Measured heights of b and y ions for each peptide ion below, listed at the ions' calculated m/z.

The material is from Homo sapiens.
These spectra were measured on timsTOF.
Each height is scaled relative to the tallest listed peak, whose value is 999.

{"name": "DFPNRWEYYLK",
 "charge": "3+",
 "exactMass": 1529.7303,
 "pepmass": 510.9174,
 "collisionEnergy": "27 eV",
 "mz": [260.197, 263.103, 423.260, 529.277, 586.298, 586.324, 634.825, 715.366],
 "rel": [509, 320, 320, 520, 385, 599, 999, 230],
 "annotation": ["y2", "b2", "y3", "y7++", "y8++", "y4", "y9++", "y5"]}

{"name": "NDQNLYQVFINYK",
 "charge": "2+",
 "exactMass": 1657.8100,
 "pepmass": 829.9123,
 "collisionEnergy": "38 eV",
 "mz": [310.176, 358.136, 424.219, 472.179, 537.303, 585.263, 684.372, 748.326, 783.440, 876.385, 911.499, 975.453, 1074.562, 1122.521, 1187.646, 1235.605, 1301.689, 1429.747],
 "rel": [541, 488, 999, 785, 452, 327, 428, 238, 297, 939, 285, 220, 250, 184, 767, 274, 274, 232],
 "annotation": ["y2", "b3", "y3", "b4", "y4", "b5", "y5", "b6", "y6", "b7", "y7", "b8", "y8", "b9", "y9", "b10", "y10", "y11"]}

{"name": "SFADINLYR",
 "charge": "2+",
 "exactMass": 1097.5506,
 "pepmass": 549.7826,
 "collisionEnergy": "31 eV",
 "mz": [235.108, 306.145, 338.182, 421.172, 451.266, 534.256, 565.309, 648.299, 678.393, 793.420, 864.457, 1011.526],
 "rel": [72, 94, 140, 60, 58, 53, 207, 33, 260, 519, 999, 58],
 "annotation": ["b2", "b3", "y2", "b4", "y3", "b5", "y4", "b6", "y5", "y6", "y7", "y8"]}